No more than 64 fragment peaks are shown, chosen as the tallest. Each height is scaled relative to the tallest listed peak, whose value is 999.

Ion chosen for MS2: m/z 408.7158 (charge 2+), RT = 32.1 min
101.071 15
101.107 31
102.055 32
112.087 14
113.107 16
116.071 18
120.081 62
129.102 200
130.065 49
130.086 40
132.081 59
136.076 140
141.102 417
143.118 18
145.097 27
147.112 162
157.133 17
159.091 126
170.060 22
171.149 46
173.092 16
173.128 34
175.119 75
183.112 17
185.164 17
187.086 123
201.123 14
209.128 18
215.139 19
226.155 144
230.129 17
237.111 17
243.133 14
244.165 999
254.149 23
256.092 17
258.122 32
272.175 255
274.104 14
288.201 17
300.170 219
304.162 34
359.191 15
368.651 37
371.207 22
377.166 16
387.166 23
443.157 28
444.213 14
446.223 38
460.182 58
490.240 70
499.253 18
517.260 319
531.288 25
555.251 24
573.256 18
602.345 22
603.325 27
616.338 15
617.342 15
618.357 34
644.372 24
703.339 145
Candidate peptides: {"LWASDPK": 0.99}
Chemical formula: C38H57N9O11; Backbone bonds with an ion: 6 of 6; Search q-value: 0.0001; Precursor neutral mass: 815.417 Da; Order taken from the database: none
Marked peaks: 147.112 = y1, 244.165 = y2, 359.191 = y3, 446.223 = y4, 517.260 = y5, 703.339 = y6, 300.170 = b2, 371.207 = b3, 129.102 = y1-H2O, 130.086 = y1-NH3, 226.155 = y2-H2O, 499.253 = y5-H2O, 555.251 = b5-H2O, 272.175 = a2, 230.129 = internal WA-CO, 256.092 = internal ASD-H2O, 258.122 = internal WA, 274.104 = internal ASD, 460.182 = internal WASD, 101.107 = imm K, 159.091 = imm W

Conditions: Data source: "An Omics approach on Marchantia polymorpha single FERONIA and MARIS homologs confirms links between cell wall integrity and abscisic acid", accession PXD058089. Source organism: Marchantia polymorpha. Experimental condition: run type: fraction series; material: thallus with rhizoids; pooled conditions: Tak-1, Tak-2, Mpfer-1, Mpmri-1; extract: strong cation exchange fractionation; fraction: SCX fraction 7. The sample was digested using trypsin. Acquired on Q Exactive Plus with HCD.